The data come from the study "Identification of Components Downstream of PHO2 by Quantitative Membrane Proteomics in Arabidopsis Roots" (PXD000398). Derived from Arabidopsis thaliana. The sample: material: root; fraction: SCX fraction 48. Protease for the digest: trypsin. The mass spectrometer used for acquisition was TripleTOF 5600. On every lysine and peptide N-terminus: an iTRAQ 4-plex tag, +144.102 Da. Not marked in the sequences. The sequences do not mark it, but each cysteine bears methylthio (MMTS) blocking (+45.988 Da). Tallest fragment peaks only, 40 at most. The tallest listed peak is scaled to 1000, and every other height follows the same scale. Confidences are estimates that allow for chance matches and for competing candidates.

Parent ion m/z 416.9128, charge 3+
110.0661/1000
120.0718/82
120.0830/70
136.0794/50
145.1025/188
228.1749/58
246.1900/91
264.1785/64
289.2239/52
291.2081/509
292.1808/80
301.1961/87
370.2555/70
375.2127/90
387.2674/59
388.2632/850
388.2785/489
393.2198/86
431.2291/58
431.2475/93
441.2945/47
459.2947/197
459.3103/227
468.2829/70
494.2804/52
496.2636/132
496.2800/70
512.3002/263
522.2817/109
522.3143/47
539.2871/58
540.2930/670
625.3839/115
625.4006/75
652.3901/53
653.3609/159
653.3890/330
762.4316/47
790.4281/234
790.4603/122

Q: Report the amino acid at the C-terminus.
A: Lysine, written K.

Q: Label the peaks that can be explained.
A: 388.26: y2, 459.31: y3, 292.18: b1, 393.22: b2, 540.29: b3, 653.39: b4, 790.43: b5, 431.25: b6 2+, 370.26: y2-H2O, 441.29: y3-H2O, 375.21: b2-H2O, 522.28: b3-H2O, 264.18: a1, 512.30: a3, 625.38: a4, 120.08: immonium F

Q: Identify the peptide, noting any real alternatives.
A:
1. FTFLHAPK	near certain

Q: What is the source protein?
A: Brefeldin A-inhibited guanine nucleotide-exchange protein 5 (BIG5, F4IXW2), residues 897 to 904 (not unique: other genes encoding it, 4).

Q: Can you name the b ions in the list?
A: b1, b2, b3, b4, b5 and b6.

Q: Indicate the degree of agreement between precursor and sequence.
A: The error is -8.3 ppm relative to the theoretical m/z of 416.9163.